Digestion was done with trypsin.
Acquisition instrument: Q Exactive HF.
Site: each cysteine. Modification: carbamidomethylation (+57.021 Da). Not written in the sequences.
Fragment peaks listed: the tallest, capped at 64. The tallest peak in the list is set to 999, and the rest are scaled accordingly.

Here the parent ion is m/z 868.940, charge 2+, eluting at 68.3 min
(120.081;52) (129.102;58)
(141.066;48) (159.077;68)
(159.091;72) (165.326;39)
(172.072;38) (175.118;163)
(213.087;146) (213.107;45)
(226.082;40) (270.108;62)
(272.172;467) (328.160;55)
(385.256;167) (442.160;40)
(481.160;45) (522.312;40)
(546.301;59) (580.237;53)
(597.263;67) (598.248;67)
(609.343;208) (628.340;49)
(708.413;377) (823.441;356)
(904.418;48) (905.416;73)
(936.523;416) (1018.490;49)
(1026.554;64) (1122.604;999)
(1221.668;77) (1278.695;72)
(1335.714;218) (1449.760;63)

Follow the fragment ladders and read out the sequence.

The precursor ion at m/z 868.940 carries charge 2+, so its neutral mass is 1735.865 Da.

y ions read from the C-terminal end; the starting point is water plus a proton (19.018):
y1 175.118: +156.100 = R
y2 272.172: +97.054 = P
y3 385.256: +113.084 = L/I
y4 522.312: +137.056 = H
y5 609.343: +87.031 = S
y6 708.413: +99.070 = V
y7 823.441: +115.028 = D
y8 936.523: +113.082 = L/I
y9 1122.604: +186.081 = W
y10 1221.668: +99.064 = V
y11 1278.695: +57.027 = G
y12 1335.714: +57.019 = G
y13 1449.760: +114.046 = N
Spacing between the final y ion and MH+: 287.11 = a mass that would fit T + W

These steps get as far as <287.11>NGGVWLDVSHLPR, leaving the gaps open. Mass does not tell L from I, so L stands for either.

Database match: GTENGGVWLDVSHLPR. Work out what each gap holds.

The gap of 287.11 is GTE, calculated 287.112.
Its calculated mass is 1735.864 Da, and the precursor gives 1735.865.

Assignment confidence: 99%
Labelled peaks: y1 (175.118), y2 (272.172), y3 (385.256), y4 (522.312), y5 (609.343), y6 (708.413), y7 (823.441), y8 (936.523), y9 (1122.604), y10 (1221.668), y11 (1278.695), y12 (1335.714), y13 (1449.760), b2 (159.077), b2-18 (141.066), b3-18 (270.108), b5-17 (442.160), b7-18 (597.263), b7-17 (598.248), int NG (172.072), int NGGV (328.160), Imm-W (159.091)